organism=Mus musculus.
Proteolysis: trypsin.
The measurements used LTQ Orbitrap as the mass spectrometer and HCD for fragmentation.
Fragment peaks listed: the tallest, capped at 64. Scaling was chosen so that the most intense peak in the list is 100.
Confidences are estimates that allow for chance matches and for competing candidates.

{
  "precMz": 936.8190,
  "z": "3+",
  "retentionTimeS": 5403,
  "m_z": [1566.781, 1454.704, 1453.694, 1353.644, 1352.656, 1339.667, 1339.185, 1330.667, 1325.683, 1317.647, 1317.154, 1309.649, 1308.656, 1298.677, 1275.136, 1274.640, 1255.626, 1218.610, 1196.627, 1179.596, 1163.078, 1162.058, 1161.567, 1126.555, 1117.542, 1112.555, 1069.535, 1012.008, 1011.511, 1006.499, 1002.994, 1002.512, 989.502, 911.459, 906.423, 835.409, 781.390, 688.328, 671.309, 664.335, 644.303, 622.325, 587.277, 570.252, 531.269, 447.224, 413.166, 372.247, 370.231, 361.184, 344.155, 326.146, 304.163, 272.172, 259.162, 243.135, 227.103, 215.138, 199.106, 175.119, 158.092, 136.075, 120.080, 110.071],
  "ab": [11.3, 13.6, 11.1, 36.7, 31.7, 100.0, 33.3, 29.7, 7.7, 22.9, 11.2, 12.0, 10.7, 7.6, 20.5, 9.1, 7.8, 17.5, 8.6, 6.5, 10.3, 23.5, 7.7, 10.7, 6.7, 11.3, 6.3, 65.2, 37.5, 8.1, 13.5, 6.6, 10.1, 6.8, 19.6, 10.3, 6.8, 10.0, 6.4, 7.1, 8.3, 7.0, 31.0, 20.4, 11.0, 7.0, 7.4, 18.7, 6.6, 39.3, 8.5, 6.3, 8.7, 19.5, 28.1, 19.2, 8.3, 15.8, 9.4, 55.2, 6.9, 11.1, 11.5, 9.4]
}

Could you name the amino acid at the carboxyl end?
R, that is, arginine.

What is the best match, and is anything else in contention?
(me2+4)-VEIIANDQGNRITPSYVAFTPEGER
Confidence in the match: 0.90

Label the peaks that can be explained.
{"y1": 175.119, "y2": 304.163, "y3": 361.184, "y5": 587.277, "y6": 688.328, "y7": 835.409, "y8": 906.423, "y12": 1352.656, "y13": 1453.694, "y14": 1566.781, "y18^2+": 1011.511, "y21^2+": 1161.567, "y23^2+": 1274.640, "y24^2+": 1339.185, "b24^2+": 1317.647, "y1-17": 158.092, "y3-17": 344.155, "y5-17": 570.252, "y6-17": 671.309, "y18-18^2+": 1002.512, "y18-17^2+": 1002.994, "y20-17^2+": 1117.542, "y24-17^2+": 1330.667, "b10-17": 1069.535, "b24-18^2+": 1308.656, "int TP": 199.106, "int IT": 215.138, "int PE": 227.103, "int EI": 243.135, "int PEGE": 413.166, "int PSYV": 447.224, "immonium F": 120.080, "immonium Y": 136.075, "y18^2+ iso1": 1012.008, "y23^2+ iso1": 1275.136, "y13 iso1": 1454.704}